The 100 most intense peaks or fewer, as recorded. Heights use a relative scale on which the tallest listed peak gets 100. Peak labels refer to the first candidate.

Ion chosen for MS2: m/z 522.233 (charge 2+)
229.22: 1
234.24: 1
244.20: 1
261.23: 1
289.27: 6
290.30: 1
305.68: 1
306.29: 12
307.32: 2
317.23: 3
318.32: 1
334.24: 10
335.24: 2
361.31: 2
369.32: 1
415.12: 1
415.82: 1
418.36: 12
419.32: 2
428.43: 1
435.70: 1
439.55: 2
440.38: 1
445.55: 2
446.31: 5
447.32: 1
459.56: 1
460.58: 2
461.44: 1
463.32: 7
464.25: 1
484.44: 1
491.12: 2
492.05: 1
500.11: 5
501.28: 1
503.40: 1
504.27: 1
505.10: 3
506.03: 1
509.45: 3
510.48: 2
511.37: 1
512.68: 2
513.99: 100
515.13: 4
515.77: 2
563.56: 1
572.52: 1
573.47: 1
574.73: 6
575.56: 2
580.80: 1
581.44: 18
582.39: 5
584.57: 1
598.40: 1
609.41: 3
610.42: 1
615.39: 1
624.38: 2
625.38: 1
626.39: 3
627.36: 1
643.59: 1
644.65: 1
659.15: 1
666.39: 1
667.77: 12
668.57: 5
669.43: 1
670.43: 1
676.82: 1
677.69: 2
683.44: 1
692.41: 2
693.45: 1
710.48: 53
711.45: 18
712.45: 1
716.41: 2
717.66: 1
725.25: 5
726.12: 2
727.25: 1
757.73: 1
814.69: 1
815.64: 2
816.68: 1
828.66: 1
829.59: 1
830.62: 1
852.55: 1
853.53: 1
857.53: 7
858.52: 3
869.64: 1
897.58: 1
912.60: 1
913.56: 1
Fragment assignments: y_3 (361.31), y_4 (418.36), y_5 (581.44), y_6 (710.48), y_7 (857.53), b_2 (334.24), b_3 (463.32), b_4 (626.39), b_2-NH3 (317.23), b_3-NH3 (446.31), b_4-NH3 (609.41), a_2 (306.29), y_4 isotope (419.32), b_3-NH3 isotope (447.32), b_3 isotope (464.25), y_5 isotope (582.39), b_4-NH3 isotope (610.42), b_4 isotope (627.36), y_6 isotope (711.45), y_7 isotope (858.52)
Best hit: WFEYGGER
Confidence: 99%
Molecular formula: C49H62N12O14
Intensity explained: 43%

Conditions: The sample was sourced from Selaginella moellendorffii. Sample conditions: run type: fraction series; material: green tissue; extract: native protein extract, size exclusion chromatography; fraction: SEC fraction 26. Digestion protease: trypsin. The experiment used Orbitrap Fusion Lumos as its mass spectrometer. Expect fragment mass errors of up to 0.5 m/z.